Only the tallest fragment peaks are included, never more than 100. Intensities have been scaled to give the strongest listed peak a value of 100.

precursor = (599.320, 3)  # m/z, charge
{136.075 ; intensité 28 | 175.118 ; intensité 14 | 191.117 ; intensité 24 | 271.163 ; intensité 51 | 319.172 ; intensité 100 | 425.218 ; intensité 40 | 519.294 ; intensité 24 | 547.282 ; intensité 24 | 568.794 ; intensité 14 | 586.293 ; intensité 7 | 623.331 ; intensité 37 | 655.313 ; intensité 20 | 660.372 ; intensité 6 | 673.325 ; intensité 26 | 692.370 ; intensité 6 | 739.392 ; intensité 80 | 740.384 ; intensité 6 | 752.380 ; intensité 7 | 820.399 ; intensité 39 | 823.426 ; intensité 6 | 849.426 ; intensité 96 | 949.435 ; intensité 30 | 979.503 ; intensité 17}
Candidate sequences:
* RLRDEFGVYLIDSGR: low
* RLRDEFGVYIIDSGR: low
Leucine and isoleucine cannot be told apart here.
Annotation for the first candidate: {"136.075": "immonium Y", "175.118": "y(1)", "271.163": "b(4)++", "319.172": "y(3)", "547.282": "y(5)", "568.794": "b(9)++", "660.372": "y(6)", "739.392": "b(12)++", "823.426": "y(7)", "979.503": "y(9)"}

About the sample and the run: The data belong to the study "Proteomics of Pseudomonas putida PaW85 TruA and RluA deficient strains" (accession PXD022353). In terms of species, the sample is from Pseudomonas putida KT2440. Recorded for this sample: strain: PaW85 (KT2440 isogenic); material: whole cells; genotype: wild type; medium: M9 glucose + casamino acids; time: mid-log phase. Protease for the digest: trypsin. Mass spectrometer: LTQ Orbitrap XL.